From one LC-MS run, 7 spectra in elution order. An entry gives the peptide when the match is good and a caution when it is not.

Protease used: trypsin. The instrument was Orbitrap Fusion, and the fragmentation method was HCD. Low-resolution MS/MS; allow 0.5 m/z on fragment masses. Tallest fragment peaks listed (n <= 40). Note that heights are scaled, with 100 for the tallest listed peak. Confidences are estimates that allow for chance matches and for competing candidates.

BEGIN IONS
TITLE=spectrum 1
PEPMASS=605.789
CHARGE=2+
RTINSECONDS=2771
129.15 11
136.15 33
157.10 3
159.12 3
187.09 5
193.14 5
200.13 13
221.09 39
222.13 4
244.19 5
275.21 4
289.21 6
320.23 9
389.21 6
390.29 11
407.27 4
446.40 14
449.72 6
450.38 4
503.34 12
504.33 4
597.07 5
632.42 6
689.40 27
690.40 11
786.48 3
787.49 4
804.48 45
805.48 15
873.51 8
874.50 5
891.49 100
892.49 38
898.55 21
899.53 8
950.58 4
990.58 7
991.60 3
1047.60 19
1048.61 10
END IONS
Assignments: 289.21 is y3 +GGR | 390.29 is y4 +T | 503.34 is y5 +L | 632.42 is y6 +E | 689.40 is y7 +G | 804.48 is y8 +N(deam) | 891.49 is y9 +S | 446.40 is y9^2 | 990.58 is y10 +V | 1047.60 is y11 +G | 221.09 is b2 +YG | 320.23 is b3 +V | 407.27 is b4 +S | 157.10 is y1-18 | 786.48 is y8-18 | 787.49 is y8-17 | 873.51 is y9-18 | 389.21 is b4-18 | 193.14 is a2 | 597.07 is precursor-18^2 | 690.40 is y7 M+1 | 805.48 is y8 M+1 | 892.49 is y9 M+1 | 991.60 is y10 M+1 | 1048.61 is y11 M+1
Leading candidate: YGVSN(deam)GELTGGR
Est. probability: 98%
Runners-up: nothing close
Modified residues: deamidation on N5
Elemental formula: C50H79N15O20

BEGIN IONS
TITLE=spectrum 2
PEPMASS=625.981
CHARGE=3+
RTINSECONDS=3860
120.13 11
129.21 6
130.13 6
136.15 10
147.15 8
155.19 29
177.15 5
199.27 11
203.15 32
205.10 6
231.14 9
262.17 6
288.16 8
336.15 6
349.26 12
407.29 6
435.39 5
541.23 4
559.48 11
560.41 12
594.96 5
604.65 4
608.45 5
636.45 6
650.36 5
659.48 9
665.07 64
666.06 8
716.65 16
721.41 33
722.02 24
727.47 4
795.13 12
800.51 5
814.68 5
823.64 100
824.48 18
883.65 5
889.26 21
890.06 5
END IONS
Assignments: 147.15 is y1 +K | 262.17 is y2 +D | 349.26 is y3 +S | 559.48 is y5 +PI | 727.47 is y7 +PA | 883.65 is y8 +R | 636.45 is y12^2 | 665.07 is y13^2 +G | 721.41 is y14^2 +I | 795.13 is y15^2 +F | 823.64 is y16^2 +G | 889.26 is y17^2 +M | 231.14 is b2 +VM | 288.16 is b3 +G | 435.39 is b4 +F | 659.48 is b13^2 | 129.21 is y1-18 | 541.23 is y5-18 | 650.36 is b13-18^2 | 203.15 is a2 | 407.29 is a4 | 120.13 is immonium F
Leading candidate: VMGFIGGTS(fo)DRPAPISDK
Est. probability: 60%
Runners-up: VMGFIGGT(fo)SDRPAPISDK, probability 30%
The site of the modification is ambiguous.

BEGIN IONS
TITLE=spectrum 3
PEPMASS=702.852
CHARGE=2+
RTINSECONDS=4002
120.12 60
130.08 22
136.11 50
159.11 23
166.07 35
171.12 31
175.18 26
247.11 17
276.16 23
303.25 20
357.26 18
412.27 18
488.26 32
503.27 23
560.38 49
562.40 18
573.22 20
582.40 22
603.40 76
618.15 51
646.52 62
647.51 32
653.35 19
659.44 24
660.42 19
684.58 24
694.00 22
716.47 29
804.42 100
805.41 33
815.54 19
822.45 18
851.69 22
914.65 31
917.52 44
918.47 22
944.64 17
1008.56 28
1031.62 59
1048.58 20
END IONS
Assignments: 175.18 is y1 +R | 303.25 is y2 +K | 503.27 is y4 +AE | 804.42 is y6 +WD | 917.52 is y7 +I | 1048.58 is y8 +M | 582.40 is y9^2 +N(deam) | 646.52 is y11^2 +GA | 171.12 is b2 +IG | 357.26 is b4 +AN(deam) | 488.26 is b5 +M | 618.15 is y10^2 or y5 | 694.00 is precursor-18^2 | 159.11 is immonium W | 805.41 is y6 M+1 | 918.47 is y7 M+1
Leading candidate: IGAN(deam)MIWDAEKR
Est. probability: 98%
Runners-up: nothing close
Modified residues: deamidation on N4
Elemental formula: C61H97N17O19S

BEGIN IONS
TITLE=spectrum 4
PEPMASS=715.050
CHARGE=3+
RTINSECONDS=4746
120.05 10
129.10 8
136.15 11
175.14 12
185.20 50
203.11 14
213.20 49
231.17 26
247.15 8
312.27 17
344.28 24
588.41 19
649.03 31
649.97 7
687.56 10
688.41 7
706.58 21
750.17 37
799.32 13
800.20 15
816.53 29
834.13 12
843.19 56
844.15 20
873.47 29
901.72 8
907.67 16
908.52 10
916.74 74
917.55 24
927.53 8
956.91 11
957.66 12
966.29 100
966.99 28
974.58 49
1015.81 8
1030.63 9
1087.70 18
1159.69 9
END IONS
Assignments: 175.14 is y1 +R | 588.41 is y5 | 687.56 is y6 +V | 901.72 is y8 +DV | 1030.63 is y9 +E | 1159.69 is y10 +E | 649.03 is y11^2 +H | 706.58 is y12^2 +N(deam) | 750.17 is y13^2 +S | 799.32 is y14^2 +V | 843.19 is y15^2 +S | 916.74 is y16^2 +F | 966.29 is y17^2 +V | 1015.81 is y18^2 +V | 213.20 is b2 +IV | 312.27 is b3 +V | 834.13 is y15-18^2 | 907.67 is y16-18^2 | 185.20 is a2 | 344.28 is y6^2 or y9^3 | 120.05 is immonium F
Leading candidate: IVVFSVSN(deam)HEEDVVTALKR
Est. probability: 95%
Runners-up: nothing close
Modified residues: deamidation on N8
Elemental formula: C95H155N25O31

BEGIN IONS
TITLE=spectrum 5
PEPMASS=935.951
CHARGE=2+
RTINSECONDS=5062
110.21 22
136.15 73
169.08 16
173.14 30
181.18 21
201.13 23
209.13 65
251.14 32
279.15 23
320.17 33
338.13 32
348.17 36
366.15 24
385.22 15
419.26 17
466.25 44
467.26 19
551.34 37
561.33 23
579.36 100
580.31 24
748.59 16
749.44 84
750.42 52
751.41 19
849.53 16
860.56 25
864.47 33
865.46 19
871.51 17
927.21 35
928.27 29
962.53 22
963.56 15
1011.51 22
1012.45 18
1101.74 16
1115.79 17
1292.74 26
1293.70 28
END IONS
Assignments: 749.44 is y7 | 864.47 is y8 +N(deam) | 1011.51 is y9 +F | 1292.74 is y12 +PAL | 209.13 is b2 +HA | 338.13 is b3 +E | 466.25 is b4 +Q | 579.36 is b5 +L | 860.56 is b8 +PAL | 320.17 is b3-18 | 1293.70 is b12-17 | 181.18 is a2 | 551.34 is a5 | 561.33 is y5 or b5-18 | 927.21 is precursor-18^2 | 467.26 is b4 M+1 | 580.31 is b5 M+1 | 750.42 is y7 M+1 | 865.46 is y8 M+1 | 1012.45 is y9 M+1
Leading candidate: HAEQLPALFN(deam)GMPMGTR
Est. probability: 95%
Runners-up: nothing close
Modified residues: deamidation on N10
Elemental formula: C81H127N23O24S2

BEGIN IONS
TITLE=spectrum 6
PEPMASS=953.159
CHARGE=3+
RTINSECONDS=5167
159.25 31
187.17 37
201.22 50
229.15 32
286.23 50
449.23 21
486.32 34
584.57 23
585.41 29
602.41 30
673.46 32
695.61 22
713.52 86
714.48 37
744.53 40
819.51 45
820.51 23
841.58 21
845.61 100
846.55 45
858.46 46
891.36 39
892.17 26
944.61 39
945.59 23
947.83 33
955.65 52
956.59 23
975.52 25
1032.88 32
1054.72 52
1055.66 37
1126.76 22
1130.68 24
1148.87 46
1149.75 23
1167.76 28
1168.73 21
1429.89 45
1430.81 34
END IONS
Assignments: 713.52 is y6 | 841.58 is y7 +K | 955.65 is y8 +N | 1054.72 is y9 +V | 1167.76 is y10 +I | 584.57 is y10^2 | 1032.88 is y19^2 | 1148.87 is y21^2 +CE | 858.46 is y23^3 +YI | 891.36 is y24^3 +V | 187.17 is b2 +SV | 286.23 is b3 +V | 449.23 is b4 +Y | 695.61 is b13^2 | 486.32 is y4-17 | 159.25 is a2 | 714.48 is y6 M+1 | 956.59 is y8 M+1 | 1055.66 is y9 M+1 | 1168.73 is y10 M+1
Leading candidate: SVVYICEHNTN[+0.9840]GAMGIIVNKPLENLK
Est. probability: 55%
Runners-up: SVVYICEHN[+0.9840]TNGAMGIIVNKPLENLK, probability 15%; SVVYICEHNTNGAMGIIVN[+0.9840]KPLENLK, probability 5%; none of these, probability 25%
The site of the modification is ambiguous.

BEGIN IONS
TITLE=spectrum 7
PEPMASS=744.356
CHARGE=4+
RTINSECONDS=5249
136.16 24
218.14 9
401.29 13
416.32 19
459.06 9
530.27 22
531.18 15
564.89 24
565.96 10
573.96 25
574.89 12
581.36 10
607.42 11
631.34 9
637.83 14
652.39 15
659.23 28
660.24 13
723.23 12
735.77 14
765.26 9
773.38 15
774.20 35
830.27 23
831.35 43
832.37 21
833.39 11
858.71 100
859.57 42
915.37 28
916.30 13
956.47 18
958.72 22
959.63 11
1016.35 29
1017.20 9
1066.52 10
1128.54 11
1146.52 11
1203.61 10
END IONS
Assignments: 218.14 is y2 +AK | 581.36 is y5 +AYE | 652.39 is y6 +A | 765.26 is y7 +I | 1066.52 is y10 +DDA | 1203.61 is y11 +H | 723.23 is y13^2 +LQ | 773.38 is y14^2 +T | 830.27 is y15^2 +L | 858.71 is y16^2 +G | 915.37 is y17^2 +I | 958.72 is y18^2 +S | 1016.35 is y19^2 +D | 659.23 is b5 | 774.20 is b6 +N[+0.9840] | 831.35 is b7 +G | 416.32 is b7^2 | 530.27 is b9^2 +LD | 1146.52 is b10 +S | 573.96 is b10^2 | 1128.54 is b10-18 | 136.16 is immonium Y | 660.24 is b5 M+1 | 832.37 is b7 M+1
Leading candidate: RHCMMN[+0.9840]GLDSIGLTLQHDDAIAAYEAK
Est. probability: 75%
Runners-up: none of these, probability 25%